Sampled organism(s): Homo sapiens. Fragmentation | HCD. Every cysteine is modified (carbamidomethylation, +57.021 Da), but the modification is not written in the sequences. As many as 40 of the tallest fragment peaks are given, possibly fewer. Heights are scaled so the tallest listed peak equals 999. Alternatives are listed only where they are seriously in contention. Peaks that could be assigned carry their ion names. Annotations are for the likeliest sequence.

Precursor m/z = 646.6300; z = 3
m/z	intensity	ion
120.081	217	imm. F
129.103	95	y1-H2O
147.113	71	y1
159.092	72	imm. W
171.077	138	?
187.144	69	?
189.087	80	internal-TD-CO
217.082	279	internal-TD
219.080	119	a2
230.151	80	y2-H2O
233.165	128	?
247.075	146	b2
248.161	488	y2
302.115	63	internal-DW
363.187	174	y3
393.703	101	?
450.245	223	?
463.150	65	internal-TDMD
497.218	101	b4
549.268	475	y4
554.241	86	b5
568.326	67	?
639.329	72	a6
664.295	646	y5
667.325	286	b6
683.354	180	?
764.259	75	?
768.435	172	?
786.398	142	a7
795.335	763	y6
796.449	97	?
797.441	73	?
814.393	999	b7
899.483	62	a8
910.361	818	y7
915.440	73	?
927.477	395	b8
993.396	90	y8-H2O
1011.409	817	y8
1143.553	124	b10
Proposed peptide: MDLHGLFITDMDWDTK
Posterior probability: 99%
Other contenders: none found
Mods: none; Molecular formula: C86H128N20O27S2; Calculated monoisotopic mass: 1936.8699 Da; Precursor error: -0.9 ppm; Share of listed intensity explained: 85%; Protein match: Beta,beta-carotene 15,15'-dioxygenase (BCO1, Q9HAY6); Protein positions: 511-526; Organism: Homo sapiens; Order not shown by the fragments: M1-D2, L3-H4